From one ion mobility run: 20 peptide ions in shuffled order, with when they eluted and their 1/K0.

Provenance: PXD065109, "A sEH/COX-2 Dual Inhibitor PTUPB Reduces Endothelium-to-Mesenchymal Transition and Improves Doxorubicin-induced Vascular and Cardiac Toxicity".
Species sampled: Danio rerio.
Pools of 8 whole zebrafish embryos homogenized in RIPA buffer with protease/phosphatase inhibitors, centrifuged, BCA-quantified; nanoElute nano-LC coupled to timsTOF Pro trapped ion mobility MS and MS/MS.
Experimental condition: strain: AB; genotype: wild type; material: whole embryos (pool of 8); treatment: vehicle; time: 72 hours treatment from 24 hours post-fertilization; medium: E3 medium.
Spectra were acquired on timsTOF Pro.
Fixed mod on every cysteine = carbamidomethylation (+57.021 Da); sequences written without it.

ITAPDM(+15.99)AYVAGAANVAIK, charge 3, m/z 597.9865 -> 1/K0 0.879, RT 62.0 min
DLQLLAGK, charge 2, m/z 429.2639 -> 1/K0 0.763, RT 64.9 min
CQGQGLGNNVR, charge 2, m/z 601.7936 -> 1/K0 0.875, RT 20.5 min
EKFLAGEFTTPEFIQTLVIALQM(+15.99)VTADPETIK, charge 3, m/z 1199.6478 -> 1/K0 1.308, RT 70.0 min
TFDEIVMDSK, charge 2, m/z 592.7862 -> 1/K0 0.886, RT 63.9 min
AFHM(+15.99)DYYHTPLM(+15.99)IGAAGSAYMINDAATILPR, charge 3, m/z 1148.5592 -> 1/K0 1.331, RT 68.8 min
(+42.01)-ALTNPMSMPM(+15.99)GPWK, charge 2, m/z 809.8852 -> 1/K0 1.027, RT 61.1 min
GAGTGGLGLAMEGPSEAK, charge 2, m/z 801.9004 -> 1/K0 1.007, RT 61.9 min
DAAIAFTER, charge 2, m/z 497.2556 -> 1/K0 0.801, RT 56.3 min
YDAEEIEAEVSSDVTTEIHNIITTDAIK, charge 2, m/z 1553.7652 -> 1/K0 1.459, RT 68.4 min
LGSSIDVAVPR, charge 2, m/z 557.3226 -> 1/K0 0.855, RT 63.6 min
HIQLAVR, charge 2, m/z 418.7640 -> 1/K0 0.759, RT 67.7 min
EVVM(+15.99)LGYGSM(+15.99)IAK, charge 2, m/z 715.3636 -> 1/K0 0.964, RT 61.1 min
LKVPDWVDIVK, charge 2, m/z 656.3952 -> 1/K0 0.964, RT 68.3 min
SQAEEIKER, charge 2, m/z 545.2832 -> 1/K0 0.854, RT 17.1 min
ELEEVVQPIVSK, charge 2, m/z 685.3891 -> 1/K0 0.937, RT 62.7 min
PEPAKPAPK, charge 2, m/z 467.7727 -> 1/K0 0.766, RT 16.0 min
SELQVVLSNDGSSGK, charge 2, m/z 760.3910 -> 1/K0 0.983, RT 59.7 min
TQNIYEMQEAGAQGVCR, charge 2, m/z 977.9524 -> 1/K0 1.096, RT 52.3 min
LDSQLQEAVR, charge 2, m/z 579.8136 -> 1/K0 0.858, RT 52.9 min